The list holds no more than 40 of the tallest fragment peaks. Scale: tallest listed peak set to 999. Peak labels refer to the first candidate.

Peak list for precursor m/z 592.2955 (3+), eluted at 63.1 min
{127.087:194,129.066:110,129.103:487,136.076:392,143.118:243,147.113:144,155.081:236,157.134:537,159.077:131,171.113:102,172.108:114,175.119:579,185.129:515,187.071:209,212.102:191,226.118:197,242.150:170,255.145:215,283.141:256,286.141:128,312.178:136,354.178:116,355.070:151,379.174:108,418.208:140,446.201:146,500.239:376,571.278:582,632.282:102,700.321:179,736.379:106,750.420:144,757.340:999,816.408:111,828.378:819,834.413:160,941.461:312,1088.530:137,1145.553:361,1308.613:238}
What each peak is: {"y7+": 757.340, "y8+": 828.378, "y5+": 571.278, "y1+": 175.119, "a2+": 157.134, "b2+": 185.129, "Y immonium": 136.076, "y4+": 500.239, "y11+": 1145.553, "y9+": 941.461, "int AGPG": 283.141, "y12+": 1308.613, "int GP": 155.081, "int GE": 187.071, "int AGP": 226.118, "int GP-CO": 127.087, "int GPG": 212.102, "y6+": 700.321, "b3+": 242.150, "b9+": 834.413, "int PGAYG": 446.201, "y10+": 1088.530, "y2+": 312.178, "int GE-CO": 159.077, "y5++": 286.141, "b9-H2O+": 816.408, "int AG": 129.066, "y7++": 379.174}
Sequence: IAGPGAYGFLAGEAGMHR
Posterior probability: 0.99
Runners-up: none found
Modifications: none
Monoisotopic mass: 1773.8621 Da
Precursor mass error: +1.5 ppm
Backbone bonds with an ion: 13 of 17
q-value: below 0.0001
Observed mass: 1773.865 Da

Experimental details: The sample originates from Myxococcus xanthus DK 1622. Sample conditions: strain: DK1622 derivative. The proteins underwent trypsin digestion. Note that the instrument was Q Exactive.